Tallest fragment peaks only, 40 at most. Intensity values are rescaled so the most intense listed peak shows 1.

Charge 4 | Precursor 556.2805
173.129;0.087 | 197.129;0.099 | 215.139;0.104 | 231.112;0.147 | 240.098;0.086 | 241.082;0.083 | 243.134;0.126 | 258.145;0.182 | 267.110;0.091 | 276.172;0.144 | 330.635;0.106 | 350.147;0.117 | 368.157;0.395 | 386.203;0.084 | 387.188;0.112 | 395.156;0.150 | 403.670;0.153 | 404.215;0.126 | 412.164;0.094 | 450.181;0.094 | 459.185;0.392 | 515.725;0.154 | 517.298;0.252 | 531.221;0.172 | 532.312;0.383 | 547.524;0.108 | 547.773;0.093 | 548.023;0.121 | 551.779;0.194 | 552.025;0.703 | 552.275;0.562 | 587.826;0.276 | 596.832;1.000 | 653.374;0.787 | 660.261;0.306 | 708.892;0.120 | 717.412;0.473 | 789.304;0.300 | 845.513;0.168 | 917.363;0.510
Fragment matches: 596.832 [y10++] | 653.374 [y11++] | 552.025 [parent-NH3++++] | 552.275 [parent-NH3++++ 13C] | 917.363 [b7+] | 717.412 [y6+] | 368.157 [b3+] | 459.185 [b7++] | 532.312 [y9++] | 660.261 [b5+] | 789.304 [b6+] | 587.826 [y10-H2O++] | 517.298 [y4+] | 551.779 [parent-H2O++++] | 258.145 [y2-H2O+] | 531.221 [b4+] | 845.513 [y7+] | 515.725 [b8++] | 395.156 [b6++] | 276.172 [internal-FK] | 243.134 [internal-IE] | 404.215 [y3+] | 708.892 [y12-NH3++] | 350.147 [b3-H2O+] | 387.188 [y3-NH3+] | 330.635 [b5++] | 215.139 [internal-IE-CO] | 450.181 [b7-H2O++] | 267.110 [internal-EH] | 386.203 [y3-H2O+]
Best hit: TEHYEEQIEAFKSIIQEK
Reliability: 99%
PTMs: none | Monoisotopic mass: 2221.0903 Da | Share of listed intensity explained: 89% | Residues the ladder does not order: T1-H3, A10-F11, S13-I14, Q16-K18

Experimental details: The sample: material: plasma. The digest was prepared with trypsin. MS/MS fragmentation: HCD.